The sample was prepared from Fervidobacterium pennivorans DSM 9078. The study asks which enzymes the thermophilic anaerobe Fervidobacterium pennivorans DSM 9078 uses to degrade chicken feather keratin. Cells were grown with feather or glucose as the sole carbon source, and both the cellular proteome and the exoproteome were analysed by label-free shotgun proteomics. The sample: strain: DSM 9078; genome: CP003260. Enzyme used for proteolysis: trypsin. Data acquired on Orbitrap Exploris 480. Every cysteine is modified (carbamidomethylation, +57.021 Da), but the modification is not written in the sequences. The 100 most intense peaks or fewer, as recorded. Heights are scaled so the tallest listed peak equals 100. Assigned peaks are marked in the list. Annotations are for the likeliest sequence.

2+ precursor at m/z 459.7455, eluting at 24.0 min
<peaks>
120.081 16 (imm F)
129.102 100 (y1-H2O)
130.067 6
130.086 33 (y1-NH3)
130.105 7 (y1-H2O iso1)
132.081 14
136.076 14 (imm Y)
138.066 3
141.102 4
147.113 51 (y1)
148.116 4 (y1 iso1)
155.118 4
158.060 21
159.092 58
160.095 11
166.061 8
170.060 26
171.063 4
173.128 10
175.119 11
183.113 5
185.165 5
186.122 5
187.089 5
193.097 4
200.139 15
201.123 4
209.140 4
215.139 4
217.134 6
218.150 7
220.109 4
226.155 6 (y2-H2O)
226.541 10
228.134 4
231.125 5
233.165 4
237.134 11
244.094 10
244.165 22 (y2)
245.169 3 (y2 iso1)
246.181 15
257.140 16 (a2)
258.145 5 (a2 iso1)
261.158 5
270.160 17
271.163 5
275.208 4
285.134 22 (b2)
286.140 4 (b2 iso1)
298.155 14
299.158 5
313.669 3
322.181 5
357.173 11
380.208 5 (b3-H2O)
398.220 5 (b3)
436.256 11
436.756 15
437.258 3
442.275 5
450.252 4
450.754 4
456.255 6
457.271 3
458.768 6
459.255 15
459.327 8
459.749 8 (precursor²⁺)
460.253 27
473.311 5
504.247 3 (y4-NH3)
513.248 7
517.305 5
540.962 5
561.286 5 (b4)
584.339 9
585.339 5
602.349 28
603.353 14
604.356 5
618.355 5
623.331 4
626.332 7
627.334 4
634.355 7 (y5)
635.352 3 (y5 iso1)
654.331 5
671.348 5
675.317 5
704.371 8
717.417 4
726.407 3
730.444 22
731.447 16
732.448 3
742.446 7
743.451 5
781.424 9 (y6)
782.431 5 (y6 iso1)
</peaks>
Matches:
  HFIYNPK - firm, 99%
Elemental formula: C45H63N11O10 | Precursor error: +0.6 ppm | Bond coverage: 6 of 6 | Neutral mass: 917.476 Da